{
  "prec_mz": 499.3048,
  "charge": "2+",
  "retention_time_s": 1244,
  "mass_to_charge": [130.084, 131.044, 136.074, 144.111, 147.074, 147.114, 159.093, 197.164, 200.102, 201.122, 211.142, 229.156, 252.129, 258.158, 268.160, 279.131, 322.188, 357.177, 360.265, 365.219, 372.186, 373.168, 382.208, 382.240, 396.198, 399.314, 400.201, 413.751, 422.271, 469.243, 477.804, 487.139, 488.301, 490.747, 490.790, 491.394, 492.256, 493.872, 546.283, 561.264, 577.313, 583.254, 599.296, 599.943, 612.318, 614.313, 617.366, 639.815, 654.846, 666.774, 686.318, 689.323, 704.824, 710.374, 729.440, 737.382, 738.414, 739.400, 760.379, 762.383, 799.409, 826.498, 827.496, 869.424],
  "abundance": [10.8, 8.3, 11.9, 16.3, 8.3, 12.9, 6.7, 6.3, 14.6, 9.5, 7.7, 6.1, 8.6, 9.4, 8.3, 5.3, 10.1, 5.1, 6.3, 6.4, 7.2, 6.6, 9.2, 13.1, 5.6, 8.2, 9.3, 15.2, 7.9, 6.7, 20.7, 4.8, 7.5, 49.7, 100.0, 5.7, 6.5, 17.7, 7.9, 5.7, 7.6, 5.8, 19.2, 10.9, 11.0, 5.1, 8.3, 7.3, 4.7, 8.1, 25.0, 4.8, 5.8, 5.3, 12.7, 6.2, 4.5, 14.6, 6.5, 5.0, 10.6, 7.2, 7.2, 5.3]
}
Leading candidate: K(+43.01)PIQEVLK 0.70; else (+43.01)-KPIQEVLK 0.20
Positional isomers that this scan does not fully resolve.
Peaks accounted for (first sequence): 130.08 y1-NH3, 144.11 a1, 147.11 y1, 252.13 b2-NH3, 365.22 b3-NH3, 382.24 b3, 413.75 y7²⁺, 488.30 y4, 490.79 parent-NH3²⁺, 729.44 y6, 738.41 b6, 826.50 y7, 827.50 y7 iso1

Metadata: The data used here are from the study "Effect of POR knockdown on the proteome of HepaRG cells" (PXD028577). This one is from Homo sapiens. Sample details: strain: HepaRG; material: differentiated HepaRG cells; genotype: vector control. The protease used was trypsin. Recorded on 6550 iFunnel Q-TOF LC/MS.